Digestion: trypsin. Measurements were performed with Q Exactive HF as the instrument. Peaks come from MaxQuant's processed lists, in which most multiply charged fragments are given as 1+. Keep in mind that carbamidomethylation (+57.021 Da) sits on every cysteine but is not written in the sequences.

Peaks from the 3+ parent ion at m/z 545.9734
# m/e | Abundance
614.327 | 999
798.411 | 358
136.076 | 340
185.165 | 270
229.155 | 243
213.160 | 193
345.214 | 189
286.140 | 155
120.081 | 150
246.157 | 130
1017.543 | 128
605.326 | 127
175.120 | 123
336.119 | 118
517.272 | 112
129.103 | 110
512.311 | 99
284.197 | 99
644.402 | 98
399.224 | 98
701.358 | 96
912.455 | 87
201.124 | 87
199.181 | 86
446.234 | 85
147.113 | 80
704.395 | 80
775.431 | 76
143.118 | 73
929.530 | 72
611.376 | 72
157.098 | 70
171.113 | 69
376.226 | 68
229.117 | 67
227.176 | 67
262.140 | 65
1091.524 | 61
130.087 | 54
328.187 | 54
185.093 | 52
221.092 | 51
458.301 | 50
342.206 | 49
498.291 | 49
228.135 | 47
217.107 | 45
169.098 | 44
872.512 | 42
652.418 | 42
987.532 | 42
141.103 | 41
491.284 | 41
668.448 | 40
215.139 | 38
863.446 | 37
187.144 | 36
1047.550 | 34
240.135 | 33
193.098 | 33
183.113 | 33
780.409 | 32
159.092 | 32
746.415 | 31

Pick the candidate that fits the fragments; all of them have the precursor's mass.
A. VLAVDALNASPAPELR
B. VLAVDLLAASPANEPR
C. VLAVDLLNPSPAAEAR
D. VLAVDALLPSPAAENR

The answer is C. Matched b and y ions stand at 4 for A, 6 for B, 12 for C and 4 for D.

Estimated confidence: confident, 99%
Labelled peaks:
175.120,y1
246.157,y2
446.234,y4
517.272,y5
614.327,y6
701.358,y7
798.411,y8
912.455,y9
213.160,b2
284.197,b3
498.291,b5
611.376,b6
185.165,a2
141.103,internal PA-28
143.118,internal AV-28
157.098,internal PS-28
169.098,internal PA
171.113,internal AV
185.093,internal PS
199.181,internal LL-28
201.124,internal DL-28
227.176,internal LL
228.135,internal LN
229.117,internal DL
240.135,internal PAA
286.140,internal AVD
328.187,internal VDL
399.224,internal LAVD